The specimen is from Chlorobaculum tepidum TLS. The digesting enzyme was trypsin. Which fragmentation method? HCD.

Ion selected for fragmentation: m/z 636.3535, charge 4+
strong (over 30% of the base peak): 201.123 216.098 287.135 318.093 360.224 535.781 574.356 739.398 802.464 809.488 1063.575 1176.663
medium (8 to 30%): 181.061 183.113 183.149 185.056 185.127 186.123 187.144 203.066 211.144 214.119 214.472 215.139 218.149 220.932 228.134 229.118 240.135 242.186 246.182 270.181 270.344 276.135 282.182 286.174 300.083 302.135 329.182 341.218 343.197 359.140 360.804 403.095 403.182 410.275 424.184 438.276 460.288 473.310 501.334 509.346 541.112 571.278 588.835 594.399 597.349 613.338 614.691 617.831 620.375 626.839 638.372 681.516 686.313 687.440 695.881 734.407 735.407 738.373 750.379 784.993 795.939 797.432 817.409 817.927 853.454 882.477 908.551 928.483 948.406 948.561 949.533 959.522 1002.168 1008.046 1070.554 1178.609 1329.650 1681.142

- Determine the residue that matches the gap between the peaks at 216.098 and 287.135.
  The observed gap, 71.037, agrees with the residue mass of alanine (A), 71.037.

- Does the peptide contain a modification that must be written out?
  None to report.

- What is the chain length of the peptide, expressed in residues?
  23 residues.

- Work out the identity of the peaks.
  y(5) at 574.356; y(7) at 802.464; b(2) at 216.098; b(3) at 287.135; b(8) at 809.488; y(19)-NH3++ at 1063.575; y(3) at 360.224; y(18)++ at 1008.046; y(6) at 687.440; internal-AEK at 329.182; b(17)++ at 928.483; b(15)++ at 797.432; y(4) at 473.310; y(8) at 949.533; internal-PLA at 282.182; y(10) at 1178.609; y(3)-NH3 at 343.197; y(17)++ at 959.522; internal-ALKP at 410.275; y(14)++ at 817.927; y(2) at 246.182; b(9) at 908.551

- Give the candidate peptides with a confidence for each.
  1. SQALKPLAVAEKQNDFDITINVK (near certain)